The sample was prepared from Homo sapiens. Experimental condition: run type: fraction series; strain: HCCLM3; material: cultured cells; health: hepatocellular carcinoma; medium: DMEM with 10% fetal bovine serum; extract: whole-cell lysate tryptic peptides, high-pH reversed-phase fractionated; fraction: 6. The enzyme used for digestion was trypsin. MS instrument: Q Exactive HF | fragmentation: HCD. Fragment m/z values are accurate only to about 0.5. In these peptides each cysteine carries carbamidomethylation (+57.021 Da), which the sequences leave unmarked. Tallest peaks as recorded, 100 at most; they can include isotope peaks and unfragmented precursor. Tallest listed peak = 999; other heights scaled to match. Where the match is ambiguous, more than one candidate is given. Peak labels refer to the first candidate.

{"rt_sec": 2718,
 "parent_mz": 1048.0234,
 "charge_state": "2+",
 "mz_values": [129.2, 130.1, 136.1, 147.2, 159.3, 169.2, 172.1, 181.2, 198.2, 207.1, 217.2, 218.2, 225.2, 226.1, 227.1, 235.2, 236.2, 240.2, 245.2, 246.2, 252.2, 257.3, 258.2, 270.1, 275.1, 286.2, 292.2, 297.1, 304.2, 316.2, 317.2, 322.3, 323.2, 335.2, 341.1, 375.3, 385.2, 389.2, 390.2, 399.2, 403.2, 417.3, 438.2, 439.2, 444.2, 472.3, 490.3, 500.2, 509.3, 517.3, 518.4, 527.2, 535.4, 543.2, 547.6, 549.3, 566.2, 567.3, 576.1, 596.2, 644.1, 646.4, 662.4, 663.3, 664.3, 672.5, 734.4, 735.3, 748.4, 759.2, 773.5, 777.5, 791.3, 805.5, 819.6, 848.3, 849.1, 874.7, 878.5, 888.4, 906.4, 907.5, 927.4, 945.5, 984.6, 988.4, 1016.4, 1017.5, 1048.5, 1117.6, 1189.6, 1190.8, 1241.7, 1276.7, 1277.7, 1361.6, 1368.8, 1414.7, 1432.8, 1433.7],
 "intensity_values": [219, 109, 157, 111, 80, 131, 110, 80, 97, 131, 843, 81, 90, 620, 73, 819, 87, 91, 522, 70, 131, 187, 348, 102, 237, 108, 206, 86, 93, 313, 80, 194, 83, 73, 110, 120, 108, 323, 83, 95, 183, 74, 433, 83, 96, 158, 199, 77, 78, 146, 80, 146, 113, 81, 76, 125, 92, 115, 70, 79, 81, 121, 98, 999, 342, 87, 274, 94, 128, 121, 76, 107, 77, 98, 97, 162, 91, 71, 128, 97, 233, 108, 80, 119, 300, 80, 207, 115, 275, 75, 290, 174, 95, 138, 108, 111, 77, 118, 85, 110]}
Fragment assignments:
147.2	y1 +K
275.1	y2 +Q
438.2	y3 +Y
566.2	y4 +Q
663.3	y5 +P
734.4	y6 +A
805.5	y7 +A
1189.6	y10 +PWT
1276.7	y11 +S
245.2	b2 +MI
316.2	b3 +A
417.3	b4 +T
1361.6	b13
1432.8	b14 +A
258.2	y2-NH3
549.3	y4-NH3
399.2	b4-H2O
567.3	b6-H2O
1414.7	b14-H2O
217.2	a2
389.2	a4
878.5	a9
888.4	b9-H2O or y8-H2O
906.4	y8 or b9
136.1	imm(Y)
439.2	y3 iso1
664.3	y5 iso1
735.3	y6 iso1
1190.8	y10 iso1
1277.7	y11 iso1
Leading candidate: MIATPAPHSPWTAAPQYQK [confident, 99%]
Modified residues: none
Molecular formula: C96H143N25O26S
Calculated mass: 2094.0357 Da
Share of listed intensity explained: 44%
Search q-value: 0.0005
Protein match: N-acetylglucosamine-6-sulfatase (GNS, P15586)
Protein positions: 228-246
Organism: Homo sapiens
Observed mass: 2094.032 Da
Order taken from the database: M1-I2, P5-H8, P10-T12